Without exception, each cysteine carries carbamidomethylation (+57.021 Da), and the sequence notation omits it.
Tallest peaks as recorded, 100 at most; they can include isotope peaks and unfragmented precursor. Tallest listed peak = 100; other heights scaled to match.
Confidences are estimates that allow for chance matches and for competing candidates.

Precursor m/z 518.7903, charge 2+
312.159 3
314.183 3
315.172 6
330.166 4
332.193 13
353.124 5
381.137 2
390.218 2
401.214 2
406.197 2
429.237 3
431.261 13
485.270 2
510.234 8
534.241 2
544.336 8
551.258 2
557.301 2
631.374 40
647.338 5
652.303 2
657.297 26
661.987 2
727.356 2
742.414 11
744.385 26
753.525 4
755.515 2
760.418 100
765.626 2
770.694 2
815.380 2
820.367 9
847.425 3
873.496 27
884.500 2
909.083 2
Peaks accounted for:
- y3-H2O, 314.183
- internal-LES, 330.166
- y3, 332.193
- b3, 406.197
- y4, 431.261
- y5, 544.336
- y6, 631.374
- y7-H2O, 742.414
- y7, 760.418
- y8, 873.496
Top hit: YLESLVQGK (firm)
Elemental formula: C47H77N11O15 | Theoretical neutral mass: 1035.5601 Da | Explained intensity: 63% | Bond coverage: 6 of 8 | Source protein: Glutathione S-transferase (P43SY_012040, A0AAD5Q054) | Position in protein: 133-141 | Neutral mass: 1035.566 Da | Order not fixed by the main ion series: Q7-K9

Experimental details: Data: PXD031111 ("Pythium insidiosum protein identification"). The material is from Pythium sp. PV So7. Conditions of this sample: strain: Pi-S; material: cell-free culture filtrate; medium: Sabouraud dextrose broth; time: 7 days; treatment: 25 °C (ambient temperature). The proteins underwent trypsin digestion. Source instrument: Bruker Daltonics micrOTOF series.